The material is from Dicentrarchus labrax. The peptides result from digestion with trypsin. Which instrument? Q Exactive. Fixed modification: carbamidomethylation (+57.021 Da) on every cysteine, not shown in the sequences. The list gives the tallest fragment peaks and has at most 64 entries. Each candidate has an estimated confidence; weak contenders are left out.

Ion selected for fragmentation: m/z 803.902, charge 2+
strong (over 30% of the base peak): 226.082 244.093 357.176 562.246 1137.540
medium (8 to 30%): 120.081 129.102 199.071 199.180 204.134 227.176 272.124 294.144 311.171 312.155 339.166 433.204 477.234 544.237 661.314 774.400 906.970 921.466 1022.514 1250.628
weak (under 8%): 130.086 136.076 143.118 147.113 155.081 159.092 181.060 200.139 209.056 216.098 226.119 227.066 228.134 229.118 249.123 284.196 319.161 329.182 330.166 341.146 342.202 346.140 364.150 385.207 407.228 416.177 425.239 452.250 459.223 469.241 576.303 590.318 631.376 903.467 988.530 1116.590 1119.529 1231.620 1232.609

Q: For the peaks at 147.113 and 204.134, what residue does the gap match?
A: The peaks are 57.021 apart, matching glycine (G) with residue mass 57.021.

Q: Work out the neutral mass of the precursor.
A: Subtract 1.00728 from the m/z and multiply the result by 2: 1605.789 Da.

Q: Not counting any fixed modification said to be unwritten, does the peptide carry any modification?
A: Modifications to report: none.

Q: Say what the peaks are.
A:
mz,ion
147.113,y1 +K
204.134,y2 +G
319.161,y3 +D
433.204,y4 +N
562.246,y5 +E
661.314,y6 +V
774.400,y7 +L
921.466,y8 +F
1022.514,y9 +T
1137.540,y10 +D
1250.628,y11 +I
244.093,b2 +EN
357.176,b3 +I
129.102,y1-H2O
130.086,y1-NH3
416.177,y4-NH3
544.237,y5-H2O
1119.529,y10-H2O
1232.609,y11-H2O
226.082,b2-H2O
227.066,b2-NH3
339.166,b3-H2O
452.250,b4-H2O
216.098,a2
329.182,a3
199.180,int(II-CO)
200.139,int(NI-CO)
227.176,int(II)
228.134,int(NI)
229.118,int(ID)
249.123,int(TF)
312.155,int(IDT-H2O)
330.166,int(IDT)
342.202,int(IID)
346.140,int(DTF-H2O)
364.150,int(DTF)
477.234,int(IDTF)
120.081,imm F

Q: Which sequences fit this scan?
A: ENIIDTFLVENDGK
Confidence: 99%

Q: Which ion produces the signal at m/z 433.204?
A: mz=433.204; ion=y4; description=the last 4 residues (NDGK), charge 1+

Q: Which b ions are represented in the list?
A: b2 and b3.